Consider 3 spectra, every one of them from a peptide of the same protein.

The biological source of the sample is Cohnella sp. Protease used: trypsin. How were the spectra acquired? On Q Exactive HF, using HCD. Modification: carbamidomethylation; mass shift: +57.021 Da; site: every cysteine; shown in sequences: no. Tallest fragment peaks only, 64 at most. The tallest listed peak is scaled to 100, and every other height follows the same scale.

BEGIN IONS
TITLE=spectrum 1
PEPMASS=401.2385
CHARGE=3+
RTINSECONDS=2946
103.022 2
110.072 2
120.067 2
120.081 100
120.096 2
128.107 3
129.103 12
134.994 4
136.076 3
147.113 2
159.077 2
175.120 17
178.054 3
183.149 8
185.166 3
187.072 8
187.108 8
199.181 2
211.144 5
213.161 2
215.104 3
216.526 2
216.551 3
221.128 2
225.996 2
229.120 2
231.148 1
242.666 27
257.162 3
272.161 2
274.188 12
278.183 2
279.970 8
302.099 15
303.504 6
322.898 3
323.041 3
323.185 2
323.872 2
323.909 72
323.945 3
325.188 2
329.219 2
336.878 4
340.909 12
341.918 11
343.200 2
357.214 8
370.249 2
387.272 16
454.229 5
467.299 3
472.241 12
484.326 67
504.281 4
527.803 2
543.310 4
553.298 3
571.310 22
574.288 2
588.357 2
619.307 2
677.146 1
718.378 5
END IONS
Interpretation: DVKEVFPIVR (99%)
Peak labels:
  175.120 y_1 +R
  274.188 y_2 +V
  387.272 y_3 +I
  484.326 y_4 +P
  242.666 y_4^2
  215.104 b_2 +DV
  343.200 b_3 +K
  472.241 b_4 +E
  571.310 b_5 +V
  718.378 b_6 +F
  257.162 y_2-NH3
  370.249 y_3-NH3
  467.299 y_4-NH3
  325.188 b_3-H2O
  454.229 b_4-H2O
  553.298 b_5-H2O
  187.108 a_2
  183.149 internal PI-CO
  185.166 internal IV-CO
  211.144 internal PI
  213.161 internal IV
  229.120 internal EV
  357.214 internal VKE
  504.281 internal KEVF
  120.081 imm F

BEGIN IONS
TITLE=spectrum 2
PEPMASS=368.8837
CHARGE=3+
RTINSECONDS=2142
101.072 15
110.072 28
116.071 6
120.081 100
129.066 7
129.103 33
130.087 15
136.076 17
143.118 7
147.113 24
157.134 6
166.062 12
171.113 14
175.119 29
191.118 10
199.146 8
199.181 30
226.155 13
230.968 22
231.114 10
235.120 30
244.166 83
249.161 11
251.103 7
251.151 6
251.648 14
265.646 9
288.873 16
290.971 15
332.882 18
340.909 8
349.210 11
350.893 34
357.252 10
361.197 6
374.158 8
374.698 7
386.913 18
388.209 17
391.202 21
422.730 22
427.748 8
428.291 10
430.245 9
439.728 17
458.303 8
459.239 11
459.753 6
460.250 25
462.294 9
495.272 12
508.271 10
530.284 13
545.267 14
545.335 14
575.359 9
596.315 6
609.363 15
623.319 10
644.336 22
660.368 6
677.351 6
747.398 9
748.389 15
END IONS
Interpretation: LHHAAFALPK (99%)
Peak labels:
  147.113 y_1 +K
  244.166 y_2 +P
  357.252 y_3 +L
  428.291 y_4 +A
  575.359 y_5 +F
  427.748 y_8^2 +HAA
  251.151 b_2 +LH
  388.209 b_3 +H
  530.284 b_5 +AA
  265.646 b_5^2
  677.351 b_6 +F
  748.389 b_7 +A
  374.698 b_7^2
  129.103 y_1-H2O
  130.087 y_1-NH3
  226.155 y_2-H2O
  110.072 imm H
  120.081 imm F

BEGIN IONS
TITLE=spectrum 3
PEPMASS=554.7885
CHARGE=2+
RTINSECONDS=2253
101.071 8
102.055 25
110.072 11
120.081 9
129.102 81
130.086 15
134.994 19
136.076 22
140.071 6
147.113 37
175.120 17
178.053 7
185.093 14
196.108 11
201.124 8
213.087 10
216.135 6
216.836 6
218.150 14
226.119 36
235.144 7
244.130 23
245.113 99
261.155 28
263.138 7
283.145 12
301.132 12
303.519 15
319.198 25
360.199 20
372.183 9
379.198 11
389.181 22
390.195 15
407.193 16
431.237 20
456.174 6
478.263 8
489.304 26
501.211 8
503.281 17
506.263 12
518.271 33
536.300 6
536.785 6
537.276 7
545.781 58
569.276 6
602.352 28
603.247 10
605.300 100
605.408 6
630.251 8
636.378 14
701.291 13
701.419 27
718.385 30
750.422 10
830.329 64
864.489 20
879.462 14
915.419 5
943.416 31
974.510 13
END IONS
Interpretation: QTENFGITAK (99%)
Peak labels:
  147.113 y_1 +K
  218.150 y_2 +A
  319.198 y_3 +T
  489.304 y_5 +GI
  636.378 y_6 +F
  750.422 y_7 +N
  879.462 y_8 +E
  129.102 y_1-H2O
  130.086 y_1-NH3
  201.124 y_2-NH3
  213.087 b_2-NH3
  456.174 b_4-NH3
  603.247 b_5-NH3
  101.071 a_1
  545.781 parent-H2O^2
  102.055 imm E
  120.081 imm F
Likely interfering peptide: YHAEEAEIISSAGQR [z=3] - y_1 175.120, b_2 301.132, y_3 360.199, y_4 431.237, b_4 501.211, y_5 518.271, y_6 605.300, b_5 630.251, b_6 701.291, y_7 718.385, b_7 830.329, b_8 943.416

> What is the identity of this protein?
Polyamine aminopropyltransferase (speE, A0ABT6TPU5, Cohnella hashimotonis).

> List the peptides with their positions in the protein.
QTENFGITAK (9-18), DVKEVFPIVR (205-214), LHHAAFALPK (259-268).

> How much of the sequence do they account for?
30/275 residues (11%).